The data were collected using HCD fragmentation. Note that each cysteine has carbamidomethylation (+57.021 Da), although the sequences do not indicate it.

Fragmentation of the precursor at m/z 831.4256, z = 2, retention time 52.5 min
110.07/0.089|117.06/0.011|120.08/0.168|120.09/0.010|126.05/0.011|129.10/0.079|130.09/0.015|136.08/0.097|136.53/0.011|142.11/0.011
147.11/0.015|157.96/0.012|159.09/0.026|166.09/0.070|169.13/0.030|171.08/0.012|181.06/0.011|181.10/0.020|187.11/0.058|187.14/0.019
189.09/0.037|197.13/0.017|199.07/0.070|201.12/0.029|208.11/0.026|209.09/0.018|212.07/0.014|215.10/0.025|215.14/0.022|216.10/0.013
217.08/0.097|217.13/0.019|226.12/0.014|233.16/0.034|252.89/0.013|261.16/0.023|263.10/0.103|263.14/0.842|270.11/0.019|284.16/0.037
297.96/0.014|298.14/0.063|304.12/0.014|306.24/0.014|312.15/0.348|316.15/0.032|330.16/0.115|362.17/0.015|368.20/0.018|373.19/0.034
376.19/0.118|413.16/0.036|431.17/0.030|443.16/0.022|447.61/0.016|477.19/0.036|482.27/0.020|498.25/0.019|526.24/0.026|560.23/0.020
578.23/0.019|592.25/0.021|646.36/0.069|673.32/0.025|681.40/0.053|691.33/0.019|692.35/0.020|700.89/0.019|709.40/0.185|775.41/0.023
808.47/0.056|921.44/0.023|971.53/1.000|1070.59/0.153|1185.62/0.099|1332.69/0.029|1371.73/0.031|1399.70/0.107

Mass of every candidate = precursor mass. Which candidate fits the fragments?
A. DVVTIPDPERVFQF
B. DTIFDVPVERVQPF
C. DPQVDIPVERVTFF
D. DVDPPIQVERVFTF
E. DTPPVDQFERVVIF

B - DTIFDVPVERVQPF.

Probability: 99%
Fragment matches:
ion	m/z
imm F	120.08
y1	166.09
internal-VP-CO	169.13
internal-DV-CO	187.11
internal-TI-CO	187.14
a2	189.09
internal-VP	197.13
b2-H2O	199.07
internal-DV	215.10
internal-TI	215.14
b2	217.08
internal-QP	226.12
internal-IF-CO	233.16
internal-IF	261.16
internal-FD	263.10
y2	263.14
b3-H2O	312.15
b3	330.16
y3-H2O	373.19
internal-IFD	376.19
internal-PVER	482.27
b5	592.25
y5	646.36
b6-H2O	673.32
b6	691.33
internal-PVERVQ	709.40
y6	775.41
y8	971.53
y9	1070.59
y10	1185.62
y11	1332.69
b12	1399.70